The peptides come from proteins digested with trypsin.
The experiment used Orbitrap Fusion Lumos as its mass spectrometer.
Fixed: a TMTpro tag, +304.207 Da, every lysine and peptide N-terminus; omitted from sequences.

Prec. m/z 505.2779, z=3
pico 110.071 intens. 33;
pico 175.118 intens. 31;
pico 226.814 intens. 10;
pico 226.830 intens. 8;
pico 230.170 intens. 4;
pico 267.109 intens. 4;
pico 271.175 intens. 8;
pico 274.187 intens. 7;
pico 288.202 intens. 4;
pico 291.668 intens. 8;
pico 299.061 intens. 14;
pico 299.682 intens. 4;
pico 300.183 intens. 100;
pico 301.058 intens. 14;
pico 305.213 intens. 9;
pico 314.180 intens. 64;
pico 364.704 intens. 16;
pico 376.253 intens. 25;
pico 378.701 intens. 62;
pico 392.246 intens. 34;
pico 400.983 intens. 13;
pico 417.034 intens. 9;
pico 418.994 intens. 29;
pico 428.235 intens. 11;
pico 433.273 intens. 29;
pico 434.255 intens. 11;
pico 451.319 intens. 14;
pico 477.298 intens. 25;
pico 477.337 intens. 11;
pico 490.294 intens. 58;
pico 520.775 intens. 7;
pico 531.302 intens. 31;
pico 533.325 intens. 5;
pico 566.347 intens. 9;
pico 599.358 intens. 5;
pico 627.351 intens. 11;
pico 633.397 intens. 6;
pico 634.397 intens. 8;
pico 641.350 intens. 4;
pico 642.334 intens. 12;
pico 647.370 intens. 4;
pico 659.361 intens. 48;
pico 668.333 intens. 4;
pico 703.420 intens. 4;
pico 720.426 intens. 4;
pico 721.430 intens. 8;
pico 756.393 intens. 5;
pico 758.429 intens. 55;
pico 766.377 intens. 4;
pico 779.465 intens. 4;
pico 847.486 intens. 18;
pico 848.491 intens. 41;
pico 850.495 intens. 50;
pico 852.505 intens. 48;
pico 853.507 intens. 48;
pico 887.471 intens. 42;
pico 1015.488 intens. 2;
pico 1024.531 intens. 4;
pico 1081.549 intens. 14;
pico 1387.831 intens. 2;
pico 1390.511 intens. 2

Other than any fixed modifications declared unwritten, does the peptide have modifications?
No reportable modification.

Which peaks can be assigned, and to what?
b3++ = 314.180, b4++ = 378.701, b2 = 490.294, y6 = 758.429, y5 = 659.361, y7 = 887.471, Imm-H = 110.071, y4 = 531.302, y1 = 175.118, b1 = 433.273, y9 = 1081.549, y5-NH3 = 642.334, b3 = 627.351, b5++ = 428.235, intact tag = 305.213, y2-NH3 = 271.175, b7++ = 520.775, b4 = 756.393, a3 = 599.358, y2 = 288.202, y8 = 1024.531, int. HE = 267.109

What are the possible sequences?
QGHEVQGWLR, confident, 99%

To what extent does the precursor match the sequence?
With a calculated m/z of 505.2780, the error comes to -0.2 ppm.

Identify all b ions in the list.
b1, b2, b3, b4, b5 and b7.

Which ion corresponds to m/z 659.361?
m/z 659.361 is labelled y5, which refers to the last 5 residues (QGWLR), charge 1+.